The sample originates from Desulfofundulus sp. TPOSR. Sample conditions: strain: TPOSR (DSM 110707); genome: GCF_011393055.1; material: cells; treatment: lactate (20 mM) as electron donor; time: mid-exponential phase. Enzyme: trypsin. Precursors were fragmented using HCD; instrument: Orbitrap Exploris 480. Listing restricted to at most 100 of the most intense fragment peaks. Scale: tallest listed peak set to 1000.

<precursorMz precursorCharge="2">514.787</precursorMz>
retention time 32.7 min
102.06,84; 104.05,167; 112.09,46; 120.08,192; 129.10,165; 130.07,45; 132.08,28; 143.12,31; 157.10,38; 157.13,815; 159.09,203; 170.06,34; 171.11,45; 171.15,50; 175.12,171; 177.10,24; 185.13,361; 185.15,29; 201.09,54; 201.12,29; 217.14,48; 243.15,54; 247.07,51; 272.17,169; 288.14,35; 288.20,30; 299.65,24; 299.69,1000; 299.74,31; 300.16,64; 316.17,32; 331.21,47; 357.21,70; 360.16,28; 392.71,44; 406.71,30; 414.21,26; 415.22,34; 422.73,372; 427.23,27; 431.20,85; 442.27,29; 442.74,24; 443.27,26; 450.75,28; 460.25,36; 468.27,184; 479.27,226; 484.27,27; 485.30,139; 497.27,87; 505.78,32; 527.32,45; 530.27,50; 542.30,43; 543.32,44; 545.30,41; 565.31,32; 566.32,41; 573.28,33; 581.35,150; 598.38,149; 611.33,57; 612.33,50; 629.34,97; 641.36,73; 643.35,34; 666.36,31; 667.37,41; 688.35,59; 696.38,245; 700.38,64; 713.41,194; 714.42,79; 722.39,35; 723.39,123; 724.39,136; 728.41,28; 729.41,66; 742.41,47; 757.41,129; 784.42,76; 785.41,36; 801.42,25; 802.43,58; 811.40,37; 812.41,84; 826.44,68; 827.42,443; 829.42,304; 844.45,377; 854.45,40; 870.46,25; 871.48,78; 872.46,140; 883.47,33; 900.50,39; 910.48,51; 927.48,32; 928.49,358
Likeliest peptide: AIMDLGRPR
Confidence: very strong
Elemental formula: C43H77N15O12S
Calculated mass: 1027.5597 Da
Bonds covered: 7 of 8
Precursor neutral mass: 1027.559 Da
Stretches of unproven order: G6-R7
Peak annotations: y1 175.12 | y2 272.17 | y4 485.30 | y5 598.38 | y5++ 299.69 | y6 713.41 | y6++ 357.21 | y7 844.45 | y7++ 422.73 | y8++ 479.27 | b2 185.13 | b3 316.17 | b4 431.20 | b7 757.41 | b8 854.45 | y4-NH3 468.27 | y5-NH3 581.35 | y6-NH3 696.38 | y7-H2O 826.44 | y7-NH3 827.42 | y7-NH3++ 414.21 | a2 157.13 | a7 729.41 | p-H2O++ 505.78 | LG-CO internal 143.12 | LG internal 171.11 | MD internal 247.07 | IMD internal 360.16 | immonium M 104.05 | immonium R-NH3 112.09